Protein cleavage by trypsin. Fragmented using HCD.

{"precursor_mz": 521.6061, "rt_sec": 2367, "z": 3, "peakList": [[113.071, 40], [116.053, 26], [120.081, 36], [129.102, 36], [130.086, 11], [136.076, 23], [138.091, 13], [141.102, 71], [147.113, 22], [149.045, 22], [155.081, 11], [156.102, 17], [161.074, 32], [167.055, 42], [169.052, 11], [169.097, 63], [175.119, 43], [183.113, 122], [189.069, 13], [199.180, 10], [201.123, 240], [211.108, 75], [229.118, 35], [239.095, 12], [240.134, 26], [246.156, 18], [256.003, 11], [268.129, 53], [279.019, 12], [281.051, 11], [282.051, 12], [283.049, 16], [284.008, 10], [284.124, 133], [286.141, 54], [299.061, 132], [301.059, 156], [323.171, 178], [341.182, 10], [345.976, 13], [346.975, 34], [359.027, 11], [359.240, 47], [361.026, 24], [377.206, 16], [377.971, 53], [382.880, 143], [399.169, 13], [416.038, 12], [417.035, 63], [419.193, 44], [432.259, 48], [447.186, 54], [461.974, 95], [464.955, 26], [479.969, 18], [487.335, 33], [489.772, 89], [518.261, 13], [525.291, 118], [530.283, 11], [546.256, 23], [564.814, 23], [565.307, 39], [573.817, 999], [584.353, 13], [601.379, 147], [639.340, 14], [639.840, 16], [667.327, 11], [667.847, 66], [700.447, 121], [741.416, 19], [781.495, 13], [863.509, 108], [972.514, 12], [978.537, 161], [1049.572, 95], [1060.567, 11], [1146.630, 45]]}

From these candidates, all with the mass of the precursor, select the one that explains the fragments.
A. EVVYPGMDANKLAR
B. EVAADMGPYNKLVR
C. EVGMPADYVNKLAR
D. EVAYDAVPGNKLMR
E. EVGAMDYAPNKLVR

Option C. b and y ions with a match: 7 for A, 3 for B, 18 for C, 3 for D and 5 for E.

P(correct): 99%
Interpreted peaks: {"573.82": "y10(2+)", "201.12": "a2", "978.54": "y8", "601.38": "y5", "284.12": "internal PAD", "700.45": "y6", "525.29": "y9(2+)", "863.51": "y7", "1049.57": "y9", "489.77": "y8(2+)", "211.11": "b2-H2O", "141.10": "internal PA-CO", "667.85": "y12(2+)", "169.10": "internal PA", "447.19": "internal PADY", "286.14": "b3", "268.13": "b3-H2O", "432.26": "y7(2+)", "359.24": "y3", "1146.63": "y10", "175.12": "y1", "565.31": "y10-NH3(2+)", "229.12": "b2", "487.34": "y4", "161.07": "internal GM-CO", "564.81": "y10-H2O(2+)", "136.08": "imm(Y)", "546.26": "internal PADYV", "246.16": "y2", "639.84": "y11(2+) 13C", "639.34": "y11(2+)", "584.35": "y5-NH3", "189.07": "internal GM", "399.17": "b4-H2O"}